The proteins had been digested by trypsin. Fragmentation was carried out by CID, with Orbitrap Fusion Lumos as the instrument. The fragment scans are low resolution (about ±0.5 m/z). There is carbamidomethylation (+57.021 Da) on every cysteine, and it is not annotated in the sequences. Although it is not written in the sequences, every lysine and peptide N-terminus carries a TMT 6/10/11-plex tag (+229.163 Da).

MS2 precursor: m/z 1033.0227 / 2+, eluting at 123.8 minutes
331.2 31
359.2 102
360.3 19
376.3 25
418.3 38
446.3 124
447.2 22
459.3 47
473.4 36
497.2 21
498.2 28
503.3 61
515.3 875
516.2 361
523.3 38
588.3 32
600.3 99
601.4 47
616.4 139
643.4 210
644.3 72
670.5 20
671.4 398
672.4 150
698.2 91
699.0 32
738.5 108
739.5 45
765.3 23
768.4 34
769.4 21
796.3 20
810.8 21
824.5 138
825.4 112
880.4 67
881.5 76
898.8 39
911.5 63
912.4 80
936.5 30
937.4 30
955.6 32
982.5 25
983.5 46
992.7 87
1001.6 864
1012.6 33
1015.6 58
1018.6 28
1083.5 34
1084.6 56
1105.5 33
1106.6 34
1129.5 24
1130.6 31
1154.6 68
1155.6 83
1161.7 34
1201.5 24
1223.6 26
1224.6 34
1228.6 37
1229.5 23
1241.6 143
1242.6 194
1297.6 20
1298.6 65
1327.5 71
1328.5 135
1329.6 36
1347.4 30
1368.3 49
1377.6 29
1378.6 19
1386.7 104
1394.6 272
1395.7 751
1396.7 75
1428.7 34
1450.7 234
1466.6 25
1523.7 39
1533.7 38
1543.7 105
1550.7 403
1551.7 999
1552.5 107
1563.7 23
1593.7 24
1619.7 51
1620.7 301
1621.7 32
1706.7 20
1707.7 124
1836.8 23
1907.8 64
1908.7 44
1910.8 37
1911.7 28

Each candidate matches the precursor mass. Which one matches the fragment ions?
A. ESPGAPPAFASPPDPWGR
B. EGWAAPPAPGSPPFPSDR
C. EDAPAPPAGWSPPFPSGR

Pick A, ESPGAPPAFASPPDPWGR.

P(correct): 99%
What each peak is: 331.2 -> a1+, 359.2 -> b1+, 360.3 -> b1+ isotope, 446.3 -> b2+, 447.2 -> b2+ isotope, 497.2 -> y4-H2O+, 498.2 -> y4-NH3+, 515.3 -> y4+ or a3+, 600.3 -> b4+, 601.4 -> b4+ isotope, 643.4 -> a5+, 671.4 -> b5+, 672.4 -> b5+ isotope, 698.2 -> y13++, 768.4 -> b6+, 769.4 -> b6+ isotope, 824.5 -> y7+, 911.5 -> y8+, 936.5 -> b8+, 982.5 -> y9+, 1083.5 -> b9+, 1129.5 -> y10+, 1154.6 -> b10+, 1223.6 -> b11-H2O+, 1241.6 -> b11+, 1297.6 -> y12+, 1377.6 -> y13-NH3+, 1378.6 -> y13-NH3+ isotope, 1394.6 -> y13+, 1550.7 -> b14+, 1619.7 -> y16+, 1706.7 -> y17+